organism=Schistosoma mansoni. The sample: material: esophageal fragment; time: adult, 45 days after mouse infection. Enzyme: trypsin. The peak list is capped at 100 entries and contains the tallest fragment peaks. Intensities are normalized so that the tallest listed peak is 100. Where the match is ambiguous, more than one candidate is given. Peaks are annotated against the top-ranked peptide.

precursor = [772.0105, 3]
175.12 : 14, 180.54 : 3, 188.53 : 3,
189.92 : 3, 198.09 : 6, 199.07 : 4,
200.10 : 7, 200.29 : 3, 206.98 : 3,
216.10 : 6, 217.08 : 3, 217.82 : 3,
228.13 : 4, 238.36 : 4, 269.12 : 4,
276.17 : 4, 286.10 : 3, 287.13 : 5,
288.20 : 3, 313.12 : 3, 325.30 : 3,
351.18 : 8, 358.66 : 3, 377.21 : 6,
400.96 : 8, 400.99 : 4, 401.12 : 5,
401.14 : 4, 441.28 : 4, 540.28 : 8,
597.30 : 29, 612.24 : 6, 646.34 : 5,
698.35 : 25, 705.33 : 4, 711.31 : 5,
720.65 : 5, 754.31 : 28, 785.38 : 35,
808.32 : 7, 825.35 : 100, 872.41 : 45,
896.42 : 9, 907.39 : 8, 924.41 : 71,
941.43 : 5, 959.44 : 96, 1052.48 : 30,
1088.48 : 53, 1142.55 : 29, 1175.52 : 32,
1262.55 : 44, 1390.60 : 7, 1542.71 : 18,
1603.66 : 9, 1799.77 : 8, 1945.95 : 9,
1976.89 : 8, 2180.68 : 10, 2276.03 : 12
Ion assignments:
| m/z | ion |
|---|---|
| 175.12 | y1+ |
| 276.17 | y2+ |
| 377.21 | y3+ |
| 540.28 | y4+ |
| 597.30 | y5+ |
| 698.35 | y6+ |
| 785.38 | y7+ |
| 872.41 | y8+ |
| 959.44 | y9+ |
| 1088.48 | y10+ |
| 1175.52 | y11+ |
| 1262.55 | y12+ |
| 1390.60 | y13+ |
| 351.18 | b3+ |
| 754.31 | b7+ |
| 825.35 | b8+ |
| 924.41 | b9+ |
| 1052.48 | b10+ |
| 941.43 | y9-H2O+ |
| 1542.71 | y15-H2O+ |
| 808.32 | b8-NH3+ |
| 907.39 | b9-NH3+ |
| 896.42 | a9+ |
| 198.09 | QS-H2O internal |
| 199.07 | SE-H2O internal |
| 216.10 | QS internal |
| 217.08 | SE internal |
| 228.13 | VQ internal |
Suggested sequence: NVHSNSDAVQSSESSSTGYTTR
Confidence: almost certain
Modified residues: none
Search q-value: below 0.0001